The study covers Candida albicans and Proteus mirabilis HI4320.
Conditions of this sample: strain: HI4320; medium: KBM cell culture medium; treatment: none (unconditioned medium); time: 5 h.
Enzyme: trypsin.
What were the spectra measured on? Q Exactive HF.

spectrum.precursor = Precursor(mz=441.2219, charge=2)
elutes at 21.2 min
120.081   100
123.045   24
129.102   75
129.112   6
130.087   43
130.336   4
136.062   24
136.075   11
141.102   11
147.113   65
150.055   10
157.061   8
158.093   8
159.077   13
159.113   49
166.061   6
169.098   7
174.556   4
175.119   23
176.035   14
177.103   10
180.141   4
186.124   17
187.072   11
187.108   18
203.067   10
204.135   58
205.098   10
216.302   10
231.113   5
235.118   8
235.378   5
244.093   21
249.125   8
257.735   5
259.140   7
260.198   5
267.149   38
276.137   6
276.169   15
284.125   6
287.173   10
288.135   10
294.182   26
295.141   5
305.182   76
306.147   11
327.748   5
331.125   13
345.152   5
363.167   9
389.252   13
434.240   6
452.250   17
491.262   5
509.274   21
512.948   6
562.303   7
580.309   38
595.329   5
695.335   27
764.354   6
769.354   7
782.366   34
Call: VSDAGFTGK
Assignment confidence: near certain, 99%
Theoretical neutral mass: 880.4290 Da
Precursor mass error: +0.2 ppm
Cleavages seen: 8 of 8
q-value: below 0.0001
Source protein: Exported protein (PMI2504, B4EWX2)
Peaks accounted for: 120.081 is imm. F, 129.102 is y1-H2O+, 130.087 is y1-NH3+, 147.113 is y1+, 159.077 is TG internal, 159.113 is a2+, 169.098 is b2-H2O+, 177.103 is GF-CO internal, 186.124 is y2-H2O+, 187.072 is DA internal, 187.108 is b2+, 203.067 is SD internal, 204.135 is y2+, 205.098 is GF internal, 231.113 is FT-H2O internal, 244.093 is DAG internal, 249.125 is FT internal, 276.137 is AGF internal, 284.125 is b3-H2O+, 287.173 is y3-H2O+, 288.135 is GFT-H2O internal, 305.182 is y3+, 306.147 is GFT internal, 331.125 is SDAG internal, 363.167 is GFTG internal, 434.240 is y4-H2O+, 452.250 is y4+, 491.262 is y5-H2O+, 509.274 is y5+, 562.303 is y6-H2O+, 580.309 is y6+, 695.335 is y7+, 764.354 is y8-H2O+, 782.366 is y8+